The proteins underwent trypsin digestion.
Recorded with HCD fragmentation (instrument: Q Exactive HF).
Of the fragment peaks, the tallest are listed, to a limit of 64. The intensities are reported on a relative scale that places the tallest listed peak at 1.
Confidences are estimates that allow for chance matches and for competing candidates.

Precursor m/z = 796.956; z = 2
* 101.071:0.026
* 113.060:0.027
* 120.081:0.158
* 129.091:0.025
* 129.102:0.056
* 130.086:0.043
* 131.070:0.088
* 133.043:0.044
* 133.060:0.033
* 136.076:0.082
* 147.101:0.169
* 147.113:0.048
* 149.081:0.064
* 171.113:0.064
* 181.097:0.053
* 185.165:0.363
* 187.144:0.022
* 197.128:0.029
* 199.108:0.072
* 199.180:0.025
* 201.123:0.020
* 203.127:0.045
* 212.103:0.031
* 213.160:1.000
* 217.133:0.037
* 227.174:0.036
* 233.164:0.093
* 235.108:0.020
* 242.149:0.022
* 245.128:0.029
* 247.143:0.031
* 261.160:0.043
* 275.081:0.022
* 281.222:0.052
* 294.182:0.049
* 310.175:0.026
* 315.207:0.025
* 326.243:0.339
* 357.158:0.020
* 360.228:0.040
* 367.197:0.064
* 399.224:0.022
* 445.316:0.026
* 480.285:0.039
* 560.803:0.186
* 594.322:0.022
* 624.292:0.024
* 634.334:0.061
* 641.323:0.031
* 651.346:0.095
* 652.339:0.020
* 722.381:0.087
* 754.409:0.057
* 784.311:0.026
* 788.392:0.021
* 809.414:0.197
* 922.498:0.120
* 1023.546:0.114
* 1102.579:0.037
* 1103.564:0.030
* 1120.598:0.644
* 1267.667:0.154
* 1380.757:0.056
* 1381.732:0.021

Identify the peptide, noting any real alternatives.
VLIFPTLSAGNIGYK
ID confidence: confident, 99%

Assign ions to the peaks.
b2 = 213.160 | y11 = 1120.598 | a2 = 185.165 | b3 = 326.243 | y8 = 809.414 | y11^2 = 560.803 | imm. F = 120.081 | y12 = 1267.667 | y9 = 922.498 | y10 = 1023.546 | y6 = 651.346 | int. IF-28 = 233.164 | y7 = 722.381 | imm. Y = 136.076 | int. PT = 199.108 | int. IG = 171.113 | y3 = 367.197 | y12^2 = 634.334 | y13 = 1380.757 | y1-18 = 129.102 | int. PT-18 = 181.097 | y1 = 147.113 | y1-17 = 130.086 | int. IF = 261.160 | y4 = 480.285 | int. FP-28 = 217.133 | y11-18 = 1102.579 | int. LI = 227.174 | y11-17 = 1103.564 | int. FP = 245.128 | y2 = 310.175 | int. LI-28 = 199.180 | y5 = 594.322 | int. PTLS = 399.224 | int. LS = 201.123